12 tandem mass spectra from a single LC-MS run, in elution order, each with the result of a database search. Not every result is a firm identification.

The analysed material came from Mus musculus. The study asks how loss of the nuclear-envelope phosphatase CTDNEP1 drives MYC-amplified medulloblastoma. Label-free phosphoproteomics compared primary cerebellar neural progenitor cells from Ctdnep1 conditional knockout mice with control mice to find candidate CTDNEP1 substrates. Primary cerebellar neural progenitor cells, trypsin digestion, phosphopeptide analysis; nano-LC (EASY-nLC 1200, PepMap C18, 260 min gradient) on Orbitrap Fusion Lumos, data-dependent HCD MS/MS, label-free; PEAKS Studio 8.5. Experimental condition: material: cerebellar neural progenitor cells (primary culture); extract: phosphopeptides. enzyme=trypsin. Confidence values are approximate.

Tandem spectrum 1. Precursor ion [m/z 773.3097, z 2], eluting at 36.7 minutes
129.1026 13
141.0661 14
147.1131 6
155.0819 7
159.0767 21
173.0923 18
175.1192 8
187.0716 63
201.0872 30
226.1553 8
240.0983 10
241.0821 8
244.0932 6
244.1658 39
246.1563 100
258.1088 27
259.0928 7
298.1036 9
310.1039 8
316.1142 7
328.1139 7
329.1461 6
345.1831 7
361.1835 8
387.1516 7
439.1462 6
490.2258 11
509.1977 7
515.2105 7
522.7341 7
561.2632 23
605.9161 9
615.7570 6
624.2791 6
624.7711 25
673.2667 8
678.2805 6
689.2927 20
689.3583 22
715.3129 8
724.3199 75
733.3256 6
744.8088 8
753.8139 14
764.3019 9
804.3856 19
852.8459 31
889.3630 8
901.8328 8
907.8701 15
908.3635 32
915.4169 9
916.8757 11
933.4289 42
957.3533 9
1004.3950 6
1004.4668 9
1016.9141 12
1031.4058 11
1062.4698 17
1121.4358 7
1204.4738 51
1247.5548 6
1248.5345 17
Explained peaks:
175.1192 y1
1031.4058 y8
258.1088 b2
515.2105 b5
933.4289 y8-H3PO4
1004.4668 y9-H3PO4
240.0983 b2-H2O
241.0821 b2-NH3
298.1036 b3-NH3
724.3199 precursor-H3PO4²⁺
764.3019 precursor-H2O²⁺
316.1142 int EGE
387.1516 int EGEA
Proposed sequence: QEGEAVC(+57.02)ADFS(+79.97)PR
P(correct): 45%

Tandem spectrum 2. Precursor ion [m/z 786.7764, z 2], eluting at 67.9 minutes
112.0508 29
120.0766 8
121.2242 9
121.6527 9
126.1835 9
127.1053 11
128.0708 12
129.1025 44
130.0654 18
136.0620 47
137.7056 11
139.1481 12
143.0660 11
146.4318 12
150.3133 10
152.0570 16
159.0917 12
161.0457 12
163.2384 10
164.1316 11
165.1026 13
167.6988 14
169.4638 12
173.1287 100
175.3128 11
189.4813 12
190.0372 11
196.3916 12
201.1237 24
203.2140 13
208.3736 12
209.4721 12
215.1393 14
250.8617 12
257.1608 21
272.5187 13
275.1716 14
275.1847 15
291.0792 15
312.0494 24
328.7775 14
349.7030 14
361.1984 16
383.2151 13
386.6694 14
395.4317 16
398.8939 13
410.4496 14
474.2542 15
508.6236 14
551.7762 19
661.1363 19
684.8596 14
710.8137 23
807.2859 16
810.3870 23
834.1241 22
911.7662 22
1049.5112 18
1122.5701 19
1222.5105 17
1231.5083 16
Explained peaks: -
Proposed sequence: no confident match

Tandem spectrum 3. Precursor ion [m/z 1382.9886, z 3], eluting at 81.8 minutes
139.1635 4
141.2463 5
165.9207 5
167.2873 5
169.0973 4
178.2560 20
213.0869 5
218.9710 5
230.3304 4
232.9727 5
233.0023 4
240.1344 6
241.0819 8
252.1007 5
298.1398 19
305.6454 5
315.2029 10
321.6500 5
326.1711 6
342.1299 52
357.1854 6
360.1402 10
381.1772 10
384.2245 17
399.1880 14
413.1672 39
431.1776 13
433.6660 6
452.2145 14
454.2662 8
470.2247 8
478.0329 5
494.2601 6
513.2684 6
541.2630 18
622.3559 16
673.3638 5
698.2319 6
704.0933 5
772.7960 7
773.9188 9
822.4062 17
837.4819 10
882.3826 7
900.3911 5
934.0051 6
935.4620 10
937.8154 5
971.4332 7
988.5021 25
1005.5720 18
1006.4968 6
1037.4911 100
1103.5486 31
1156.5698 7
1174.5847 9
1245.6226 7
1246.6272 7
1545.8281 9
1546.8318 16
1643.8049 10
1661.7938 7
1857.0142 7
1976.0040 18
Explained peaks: -
Proposed sequence: no reliable match

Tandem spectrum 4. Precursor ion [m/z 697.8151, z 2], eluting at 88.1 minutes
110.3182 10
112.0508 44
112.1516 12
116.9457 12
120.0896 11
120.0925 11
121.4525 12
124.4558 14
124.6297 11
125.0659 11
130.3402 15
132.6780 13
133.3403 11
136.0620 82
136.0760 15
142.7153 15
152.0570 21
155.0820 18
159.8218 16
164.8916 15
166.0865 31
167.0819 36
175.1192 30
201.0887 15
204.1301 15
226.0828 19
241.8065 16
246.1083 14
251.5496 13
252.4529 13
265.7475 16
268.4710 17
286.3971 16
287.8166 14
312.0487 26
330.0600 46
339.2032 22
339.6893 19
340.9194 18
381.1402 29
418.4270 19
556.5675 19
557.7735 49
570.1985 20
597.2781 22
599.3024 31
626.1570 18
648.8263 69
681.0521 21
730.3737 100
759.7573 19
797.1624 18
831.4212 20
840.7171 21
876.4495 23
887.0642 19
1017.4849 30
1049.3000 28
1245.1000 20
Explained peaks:
175.1192 y1
730.3737 y6
831.4212 y7
1017.4849 y9
557.7735 y10²⁺
648.8263 precursor-H3PO4²⁺
Proposed sequence: LS(+79.97)PGETPEESLR
P(correct): 80%

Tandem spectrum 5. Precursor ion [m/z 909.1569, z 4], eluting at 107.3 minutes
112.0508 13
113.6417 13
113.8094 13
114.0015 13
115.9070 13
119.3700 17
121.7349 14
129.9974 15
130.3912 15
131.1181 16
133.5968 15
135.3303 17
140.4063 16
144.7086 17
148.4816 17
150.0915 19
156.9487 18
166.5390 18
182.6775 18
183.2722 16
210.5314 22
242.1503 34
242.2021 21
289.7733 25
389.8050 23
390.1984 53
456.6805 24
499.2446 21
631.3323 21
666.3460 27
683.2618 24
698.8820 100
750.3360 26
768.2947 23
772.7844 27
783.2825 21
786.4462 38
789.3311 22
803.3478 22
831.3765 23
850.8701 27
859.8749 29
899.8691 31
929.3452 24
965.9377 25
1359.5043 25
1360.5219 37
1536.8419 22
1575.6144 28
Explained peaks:
786.4462 y7
698.8820 y13²⁺
789.3311 b7
1360.5219 b12
Proposed sequence: DSLQC(+57.02)QGHLS(+79.97)PGVSSVC(+57.02)DDDPPSSNKPLSSNLR
P(correct): 35%
Alternatives: DS(+79.97)LQC(+57.02)QGHLSPGVSSVC(+57.02)DDDPPSSNKPLSSNLR - 10%
Too few site-determining ions to place the modification firmly.

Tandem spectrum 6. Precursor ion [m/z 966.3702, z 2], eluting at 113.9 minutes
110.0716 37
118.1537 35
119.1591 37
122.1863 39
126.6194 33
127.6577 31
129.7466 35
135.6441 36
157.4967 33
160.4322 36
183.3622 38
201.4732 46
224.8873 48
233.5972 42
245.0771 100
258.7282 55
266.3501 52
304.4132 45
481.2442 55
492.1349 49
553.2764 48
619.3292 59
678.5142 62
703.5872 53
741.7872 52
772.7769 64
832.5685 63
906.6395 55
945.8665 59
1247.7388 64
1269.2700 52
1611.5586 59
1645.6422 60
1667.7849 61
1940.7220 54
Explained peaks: -
Proposed sequence: unidentified

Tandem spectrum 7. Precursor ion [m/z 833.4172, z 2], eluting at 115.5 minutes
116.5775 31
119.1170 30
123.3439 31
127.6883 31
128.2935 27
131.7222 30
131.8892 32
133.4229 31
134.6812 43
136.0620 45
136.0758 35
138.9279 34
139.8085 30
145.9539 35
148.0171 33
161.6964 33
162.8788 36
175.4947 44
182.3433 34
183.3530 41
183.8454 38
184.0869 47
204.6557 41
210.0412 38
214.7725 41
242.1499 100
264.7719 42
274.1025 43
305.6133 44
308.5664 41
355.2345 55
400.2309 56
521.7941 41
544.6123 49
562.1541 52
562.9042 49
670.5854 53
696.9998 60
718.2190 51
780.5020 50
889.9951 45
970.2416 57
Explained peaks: -
Proposed sequence: no peptide assigned

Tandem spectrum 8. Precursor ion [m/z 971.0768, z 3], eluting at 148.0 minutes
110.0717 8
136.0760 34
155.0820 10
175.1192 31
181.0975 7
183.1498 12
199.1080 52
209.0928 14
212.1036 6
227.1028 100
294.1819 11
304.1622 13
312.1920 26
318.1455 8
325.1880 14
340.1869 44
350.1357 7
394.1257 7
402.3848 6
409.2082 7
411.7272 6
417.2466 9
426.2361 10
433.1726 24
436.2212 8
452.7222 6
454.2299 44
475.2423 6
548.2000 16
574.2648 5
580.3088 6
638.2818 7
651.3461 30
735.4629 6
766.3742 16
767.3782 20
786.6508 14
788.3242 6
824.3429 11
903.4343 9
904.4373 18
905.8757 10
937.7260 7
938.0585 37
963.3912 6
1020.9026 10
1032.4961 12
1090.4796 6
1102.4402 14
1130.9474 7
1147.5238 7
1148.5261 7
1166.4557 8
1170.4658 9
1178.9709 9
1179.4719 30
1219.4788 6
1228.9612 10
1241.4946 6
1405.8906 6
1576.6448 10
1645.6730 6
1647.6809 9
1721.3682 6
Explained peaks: -
Proposed sequence: no confident match

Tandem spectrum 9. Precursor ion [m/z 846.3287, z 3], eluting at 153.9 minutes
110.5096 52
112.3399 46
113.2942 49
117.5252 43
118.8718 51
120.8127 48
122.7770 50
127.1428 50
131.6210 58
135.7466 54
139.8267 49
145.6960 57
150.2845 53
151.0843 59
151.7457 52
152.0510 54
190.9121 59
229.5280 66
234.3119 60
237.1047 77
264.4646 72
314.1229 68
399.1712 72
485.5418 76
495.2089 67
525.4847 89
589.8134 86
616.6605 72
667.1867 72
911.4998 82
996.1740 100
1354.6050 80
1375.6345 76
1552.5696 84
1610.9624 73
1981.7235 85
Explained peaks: -
Proposed sequence: no confident match

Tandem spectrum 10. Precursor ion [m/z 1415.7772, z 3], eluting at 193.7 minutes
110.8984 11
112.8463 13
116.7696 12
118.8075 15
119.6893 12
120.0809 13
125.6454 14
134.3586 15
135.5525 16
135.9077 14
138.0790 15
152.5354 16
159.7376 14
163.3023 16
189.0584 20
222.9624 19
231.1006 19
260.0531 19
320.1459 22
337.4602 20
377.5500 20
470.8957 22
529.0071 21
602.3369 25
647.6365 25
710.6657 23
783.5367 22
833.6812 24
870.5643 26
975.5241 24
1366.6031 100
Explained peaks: -
Proposed sequence: unassigned

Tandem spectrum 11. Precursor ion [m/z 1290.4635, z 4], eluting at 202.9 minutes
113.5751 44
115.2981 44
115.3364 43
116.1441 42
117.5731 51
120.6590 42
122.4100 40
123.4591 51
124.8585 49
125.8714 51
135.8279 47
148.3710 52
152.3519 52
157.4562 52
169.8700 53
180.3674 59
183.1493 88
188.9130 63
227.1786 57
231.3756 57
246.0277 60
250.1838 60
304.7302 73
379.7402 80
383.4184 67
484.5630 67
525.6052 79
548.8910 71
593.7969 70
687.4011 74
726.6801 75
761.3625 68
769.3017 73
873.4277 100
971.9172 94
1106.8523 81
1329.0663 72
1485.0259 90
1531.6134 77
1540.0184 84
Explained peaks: -
Proposed sequence: no peptide assigned

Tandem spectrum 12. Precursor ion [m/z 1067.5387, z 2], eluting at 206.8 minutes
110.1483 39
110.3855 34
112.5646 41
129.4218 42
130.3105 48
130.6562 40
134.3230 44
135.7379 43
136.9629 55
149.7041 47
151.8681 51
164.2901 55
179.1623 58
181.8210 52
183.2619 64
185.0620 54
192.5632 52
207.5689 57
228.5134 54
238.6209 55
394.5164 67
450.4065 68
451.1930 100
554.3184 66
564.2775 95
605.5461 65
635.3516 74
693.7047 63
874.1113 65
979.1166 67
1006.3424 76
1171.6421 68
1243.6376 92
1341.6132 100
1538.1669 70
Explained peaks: -
Proposed sequence: unassigned